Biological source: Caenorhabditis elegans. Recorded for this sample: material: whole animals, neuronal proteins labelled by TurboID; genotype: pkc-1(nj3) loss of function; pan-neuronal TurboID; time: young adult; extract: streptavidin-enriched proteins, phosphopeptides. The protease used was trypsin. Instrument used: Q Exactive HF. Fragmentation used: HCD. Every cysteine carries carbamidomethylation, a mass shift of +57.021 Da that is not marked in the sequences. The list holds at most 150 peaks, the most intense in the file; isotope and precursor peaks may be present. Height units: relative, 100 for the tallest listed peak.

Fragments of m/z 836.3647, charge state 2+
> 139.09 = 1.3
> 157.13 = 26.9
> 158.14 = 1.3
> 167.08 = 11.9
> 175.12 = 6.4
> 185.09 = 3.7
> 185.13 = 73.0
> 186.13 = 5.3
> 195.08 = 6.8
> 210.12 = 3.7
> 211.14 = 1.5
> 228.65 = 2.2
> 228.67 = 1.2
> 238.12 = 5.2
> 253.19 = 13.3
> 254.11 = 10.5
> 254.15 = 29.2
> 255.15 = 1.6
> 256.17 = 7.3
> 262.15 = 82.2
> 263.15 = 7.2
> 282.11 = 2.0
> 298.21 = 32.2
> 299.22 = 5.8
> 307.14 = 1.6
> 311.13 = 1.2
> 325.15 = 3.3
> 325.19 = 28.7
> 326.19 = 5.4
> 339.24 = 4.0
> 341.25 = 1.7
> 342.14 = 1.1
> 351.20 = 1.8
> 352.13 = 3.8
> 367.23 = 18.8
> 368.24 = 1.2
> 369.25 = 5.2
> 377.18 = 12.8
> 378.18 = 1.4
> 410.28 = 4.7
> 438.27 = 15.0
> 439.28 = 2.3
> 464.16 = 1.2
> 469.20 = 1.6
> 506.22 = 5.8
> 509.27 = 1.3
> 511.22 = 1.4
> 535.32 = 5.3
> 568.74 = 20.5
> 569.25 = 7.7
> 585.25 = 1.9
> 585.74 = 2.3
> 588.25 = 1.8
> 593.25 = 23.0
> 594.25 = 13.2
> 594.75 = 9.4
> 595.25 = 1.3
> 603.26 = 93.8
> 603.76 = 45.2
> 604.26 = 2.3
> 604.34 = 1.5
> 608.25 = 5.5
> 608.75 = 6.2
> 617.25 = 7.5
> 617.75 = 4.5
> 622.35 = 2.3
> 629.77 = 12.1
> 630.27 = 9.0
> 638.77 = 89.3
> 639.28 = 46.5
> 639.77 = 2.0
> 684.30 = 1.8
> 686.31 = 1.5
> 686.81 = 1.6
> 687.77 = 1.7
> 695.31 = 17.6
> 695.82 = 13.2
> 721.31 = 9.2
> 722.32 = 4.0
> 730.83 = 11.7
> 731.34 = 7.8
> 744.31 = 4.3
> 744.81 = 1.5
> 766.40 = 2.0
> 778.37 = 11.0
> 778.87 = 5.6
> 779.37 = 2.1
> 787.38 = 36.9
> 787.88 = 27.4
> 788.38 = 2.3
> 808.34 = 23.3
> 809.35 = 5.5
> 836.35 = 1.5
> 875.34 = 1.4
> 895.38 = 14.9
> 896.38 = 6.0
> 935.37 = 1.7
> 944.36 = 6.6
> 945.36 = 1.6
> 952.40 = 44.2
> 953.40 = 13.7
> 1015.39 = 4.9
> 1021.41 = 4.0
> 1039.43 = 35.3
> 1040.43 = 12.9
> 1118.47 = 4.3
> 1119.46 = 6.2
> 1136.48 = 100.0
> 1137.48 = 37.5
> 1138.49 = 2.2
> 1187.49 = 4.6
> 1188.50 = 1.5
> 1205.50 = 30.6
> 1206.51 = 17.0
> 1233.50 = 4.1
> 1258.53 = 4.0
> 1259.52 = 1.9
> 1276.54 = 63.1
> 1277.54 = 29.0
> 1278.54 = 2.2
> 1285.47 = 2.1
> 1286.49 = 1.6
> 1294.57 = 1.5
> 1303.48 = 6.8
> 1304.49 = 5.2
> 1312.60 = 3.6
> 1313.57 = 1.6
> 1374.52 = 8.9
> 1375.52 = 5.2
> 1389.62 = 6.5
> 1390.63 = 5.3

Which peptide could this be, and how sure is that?
LAIAS[Phospho]PSGSSQSEDSR 0.99

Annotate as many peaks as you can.
157.13 is a2 | 158.14 is a2 isotope | 167.08 is PS-H2O internal | 175.12 is y1 | 185.09 is PS internal | 185.13 is b2 | 186.13 is b2 isotope | 256.17 is AIA internal | 262.15 is y2 | 263.15 is y2 isotope | 298.21 is b3 | 299.22 is b3 isotope | 341.25 is a4 | 352.13 is IAS[Phospho] internal | 369.25 is b4 | 377.18 is y3 | 438.27 is b5-H3PO4 | 439.28 is b5-H3PO4 isotope | 506.22 is y4 | 511.22 is y10-H2O++ | 535.32 is b6-H3PO4 | 568.74 is y11++ | 569.25 is y11++ isotope | 593.25 is y5 | 594.25 is y5 isotope | 603.26 is y12-H3PO4++ | 603.76 is y12-H3PO4++ isotope | 604.26 is y12-H3PO4++ 2nd isotope | 622.35 is b7-H3PO4 | 638.77 is y13-H3PO4++ | 639.28 is y13-H3PO4++ isotope | 639.77 is y13-H3PO4++ 2nd isotope | 687.77 is y13++ | 695.31 is y14-H3PO4++ | 695.82 is y14-H3PO4++ isotope | 721.31 is y6 | 730.83 is y15-H3PO4++ | 731.34 is y15-H3PO4++ isotope | 744.31 is y14++ | 744.81 is y14++ isotope | 766.40 is b9-H3PO4 | 787.38 is p-H3PO4++ | 787.88 is p-H3PO4++ isotope | 788.38 is p-H3PO4++ 2nd isotope | 808.34 is y7 | 809.35 is y7 isotope | 895.38 is y8 | 896.38 is y8 isotope | 935.37 is y9-NH3 | 952.40 is y9 | 953.40 is y9 isotope | 1021.41 is y10-H2O | 1039.43 is y10 | 1040.43 is y10 isotope | 1118.47 is y11-H2O | 1119.46 is y11-NH3 | 1136.48 is y11 | 1137.48 is y11 isotope | 1138.49 is y11 2nd isotope | 1205.50 is y12-H3PO4 | 1206.51 is y12-H3PO4 isotope | 1276.54 is y13-H3PO4 | 1277.54 is y13-H3PO4 isotope | 1278.54 is y13-H3PO4 2nd isotope | 1285.47 is y12-H2O | 1303.48 is y12 | 1304.49 is y12 isotope | 1312.60 is b14-H3PO4 | 1374.52 is y13 | 1375.52 is y13 isotope | 1389.62 is y14-H3PO4 | 1390.63 is y14-H3PO4 isotope

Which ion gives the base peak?
The peak at m/z 1136.48 comes from y11, that is, the last 11 residues (PSGSSQSEDSR), charge 1+.

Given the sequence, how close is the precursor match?
m/z calculated: 836.3647. Resulting error: 0.0 ppm.